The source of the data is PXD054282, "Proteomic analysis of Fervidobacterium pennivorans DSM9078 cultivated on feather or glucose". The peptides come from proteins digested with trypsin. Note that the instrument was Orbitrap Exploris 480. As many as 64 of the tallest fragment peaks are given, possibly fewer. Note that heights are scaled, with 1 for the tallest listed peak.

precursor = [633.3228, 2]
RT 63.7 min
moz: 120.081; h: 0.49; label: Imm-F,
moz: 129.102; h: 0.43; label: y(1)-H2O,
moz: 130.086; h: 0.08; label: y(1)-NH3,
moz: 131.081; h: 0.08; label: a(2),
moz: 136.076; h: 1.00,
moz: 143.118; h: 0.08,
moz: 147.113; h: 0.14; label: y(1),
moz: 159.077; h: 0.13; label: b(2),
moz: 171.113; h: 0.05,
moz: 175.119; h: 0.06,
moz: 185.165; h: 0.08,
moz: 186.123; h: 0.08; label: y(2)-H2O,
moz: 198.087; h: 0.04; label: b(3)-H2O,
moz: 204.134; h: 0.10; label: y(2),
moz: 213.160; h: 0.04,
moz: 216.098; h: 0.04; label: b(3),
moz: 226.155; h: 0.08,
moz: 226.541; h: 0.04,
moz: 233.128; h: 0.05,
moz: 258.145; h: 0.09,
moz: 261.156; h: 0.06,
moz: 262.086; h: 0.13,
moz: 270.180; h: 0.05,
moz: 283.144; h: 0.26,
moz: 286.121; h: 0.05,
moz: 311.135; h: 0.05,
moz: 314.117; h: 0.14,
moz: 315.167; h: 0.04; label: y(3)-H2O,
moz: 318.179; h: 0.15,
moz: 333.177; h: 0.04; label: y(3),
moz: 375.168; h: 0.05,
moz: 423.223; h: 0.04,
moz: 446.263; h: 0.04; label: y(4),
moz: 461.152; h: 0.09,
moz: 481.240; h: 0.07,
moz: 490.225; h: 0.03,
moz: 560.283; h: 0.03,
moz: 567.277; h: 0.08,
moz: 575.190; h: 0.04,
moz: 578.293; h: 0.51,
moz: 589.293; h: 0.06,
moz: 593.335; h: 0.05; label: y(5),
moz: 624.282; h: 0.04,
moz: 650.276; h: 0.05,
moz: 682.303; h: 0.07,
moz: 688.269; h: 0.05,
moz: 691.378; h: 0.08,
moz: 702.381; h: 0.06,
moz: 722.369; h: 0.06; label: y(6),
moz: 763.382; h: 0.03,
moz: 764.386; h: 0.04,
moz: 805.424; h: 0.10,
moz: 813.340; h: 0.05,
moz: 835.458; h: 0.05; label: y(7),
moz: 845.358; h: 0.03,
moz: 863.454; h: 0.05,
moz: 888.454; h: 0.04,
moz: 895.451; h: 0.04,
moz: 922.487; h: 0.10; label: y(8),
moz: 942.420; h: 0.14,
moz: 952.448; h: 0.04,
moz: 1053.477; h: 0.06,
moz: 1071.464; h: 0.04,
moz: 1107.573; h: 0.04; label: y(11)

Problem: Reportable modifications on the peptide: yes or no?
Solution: Nope.

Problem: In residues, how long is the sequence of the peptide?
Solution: 13 residues.

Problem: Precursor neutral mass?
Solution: Taking the proton mass 1.00728 off the m/z and then multiplying by 2 gives 1264.631 Da.

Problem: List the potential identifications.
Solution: {"TGGGASLEFLEGK": "near certain"}

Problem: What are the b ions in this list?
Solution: b2 and b3.

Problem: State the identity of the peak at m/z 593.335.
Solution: m/z 593.335 is due to y(5), that is, the last 5 residues (FLEGK), charge 1+.

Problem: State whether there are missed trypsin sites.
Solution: None were missed.

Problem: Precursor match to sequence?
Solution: The calculated m/z equals 633.3222; accordingly, the error equals +0.9 ppm.